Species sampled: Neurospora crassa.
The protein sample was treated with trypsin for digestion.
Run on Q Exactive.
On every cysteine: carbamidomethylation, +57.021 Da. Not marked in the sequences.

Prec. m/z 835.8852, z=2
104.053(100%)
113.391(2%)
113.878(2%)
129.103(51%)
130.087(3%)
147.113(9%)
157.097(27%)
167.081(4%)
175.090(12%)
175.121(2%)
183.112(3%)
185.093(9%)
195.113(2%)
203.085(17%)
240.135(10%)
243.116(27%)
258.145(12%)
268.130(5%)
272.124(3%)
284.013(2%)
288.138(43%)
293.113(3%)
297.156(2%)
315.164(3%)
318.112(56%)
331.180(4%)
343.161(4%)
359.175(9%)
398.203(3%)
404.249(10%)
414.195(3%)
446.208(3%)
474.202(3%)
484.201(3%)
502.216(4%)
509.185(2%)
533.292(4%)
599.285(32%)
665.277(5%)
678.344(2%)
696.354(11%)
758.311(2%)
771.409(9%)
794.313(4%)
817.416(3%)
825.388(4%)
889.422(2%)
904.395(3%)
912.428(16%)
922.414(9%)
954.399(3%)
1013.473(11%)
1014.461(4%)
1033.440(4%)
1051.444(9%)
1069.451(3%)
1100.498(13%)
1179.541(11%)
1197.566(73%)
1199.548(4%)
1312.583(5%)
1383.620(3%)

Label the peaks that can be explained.
Imm-M 104.053, a2 129.103, y1-NH3 130.087, y1 147.113, b2 157.097, PS-H2O internal 167.081, MA-CO internal 175.090, PS internal 185.093, MA internal 203.085, y2-H2O 258.145, b3 288.138, EY internal 293.113, MAD internal 318.112, a4 331.180, b4 359.175, y3 404.249, a5 446.208, b5 474.202, PSTSE internal 502.216, SEYE internal 509.185, y4 533.292, y10²⁺ 599.285, PSTSEY internal 665.277, y5-H2O 678.344, y5 696.354, y6 825.388, y7 912.428, y8 1013.473, y9 1100.498, y10-H2O 1179.541, y10 1197.566, y11 1312.583, y12 1383.620

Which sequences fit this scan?
* GVMADPSTSEYEKEK - 99%